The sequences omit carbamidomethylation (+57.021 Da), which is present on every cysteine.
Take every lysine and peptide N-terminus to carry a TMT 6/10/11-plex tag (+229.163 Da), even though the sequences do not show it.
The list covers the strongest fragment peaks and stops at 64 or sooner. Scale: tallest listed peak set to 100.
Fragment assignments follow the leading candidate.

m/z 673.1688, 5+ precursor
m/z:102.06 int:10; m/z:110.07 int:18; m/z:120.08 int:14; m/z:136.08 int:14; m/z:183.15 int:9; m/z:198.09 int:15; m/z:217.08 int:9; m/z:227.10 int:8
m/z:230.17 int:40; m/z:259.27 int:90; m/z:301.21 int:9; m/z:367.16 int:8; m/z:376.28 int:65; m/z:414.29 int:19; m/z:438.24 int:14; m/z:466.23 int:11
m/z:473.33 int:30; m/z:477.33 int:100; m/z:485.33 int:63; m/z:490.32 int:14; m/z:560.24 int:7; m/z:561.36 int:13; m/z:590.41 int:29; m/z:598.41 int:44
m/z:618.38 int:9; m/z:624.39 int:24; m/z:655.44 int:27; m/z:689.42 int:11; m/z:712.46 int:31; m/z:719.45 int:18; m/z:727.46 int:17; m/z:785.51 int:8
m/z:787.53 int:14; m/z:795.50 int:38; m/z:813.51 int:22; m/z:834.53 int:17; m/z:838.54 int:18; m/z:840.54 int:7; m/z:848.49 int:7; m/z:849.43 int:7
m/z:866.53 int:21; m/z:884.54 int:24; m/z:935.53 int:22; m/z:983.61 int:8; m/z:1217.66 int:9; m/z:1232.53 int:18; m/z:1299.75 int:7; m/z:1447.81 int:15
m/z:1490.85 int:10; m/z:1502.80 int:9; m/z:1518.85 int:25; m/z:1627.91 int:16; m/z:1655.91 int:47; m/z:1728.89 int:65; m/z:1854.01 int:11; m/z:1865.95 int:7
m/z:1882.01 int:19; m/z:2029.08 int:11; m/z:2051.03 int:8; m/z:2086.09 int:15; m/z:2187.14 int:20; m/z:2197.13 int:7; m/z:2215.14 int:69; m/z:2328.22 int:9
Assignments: 376.28: y1+, 477.33: y2+, 590.41: y3+, 719.45: y4+, 848.49: y5+, 935.53: y6+, 1728.89: y13+, 1865.95: y14+, 2051.03: y16+, 301.21: b1+, 414.29: b2+, 485.33: b3+, 598.41: b4+, 655.44: b5+, 712.46: b6+, 813.51: b7+, 884.54: b8+, 983.61: b9+, 1882.01: b18+, 2029.08: b19+, 2086.09: b20+, 2215.14: b21+, 2328.22: b22+, 795.50: b7-H2O+, 866.53: b8-H2O+, 2197.13: b21-H2O+, 785.51: a7+, 1854.01: a18+, 2187.14: a21+, 217.08: internal SE, 102.06: imm(E), 110.07: imm(H), 120.08: imm(F), 230.17: cleaved tag
Plausible peptides: {"ALAIGGTAVGTGINAHPEFGELVSEEITK with a sodium ion in place of a proton (+21.982 Da); the site is not settled": "good"}
Taxon: Bacillus subtilis | Neutral mass: 3360.808 Da

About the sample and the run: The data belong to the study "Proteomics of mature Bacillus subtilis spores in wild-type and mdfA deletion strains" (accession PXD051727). Species of origin: Bacillus subtilis PY79. Recorded for this sample: strain: PY79; material: mature spores; extract: high pH reversed-phase peptide fraction; fraction: 4. Cleaved with trypsin. These spectra were measured on Orbitrap Fusion.